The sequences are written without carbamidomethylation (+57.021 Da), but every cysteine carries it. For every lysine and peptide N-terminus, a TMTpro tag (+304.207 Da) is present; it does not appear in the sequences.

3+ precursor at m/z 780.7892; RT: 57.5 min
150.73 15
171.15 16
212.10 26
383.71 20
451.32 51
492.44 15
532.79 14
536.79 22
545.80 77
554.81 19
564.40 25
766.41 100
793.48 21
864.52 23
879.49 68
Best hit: FQADLQTAVVVANDIK, 0.90
PTMs: only the fixed ones
Monoisotopic mass: 2339.3346 Da
Matched intensity: 56%
Organism: Mus musculus
Peak annotations:
150.73 15 ?
171.15 16 ?
212.10 26 ?
383.71 20 ?
451.32 51 y1
492.44 15 ?
532.79 14 ?
536.79 22 ?
545.80 77 ?
554.81 19 ?
564.40 25 y2
766.41 100 b4
793.48 21 y4
864.52 23 y5
879.49 68 b5

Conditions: Biological source: Mus musculus. Sample conditions: material: medial prefrontal cortex. The enzyme used for digestion was trypsin. Tandem mass spectra were obtained on Orbitrap Fusion Lumos.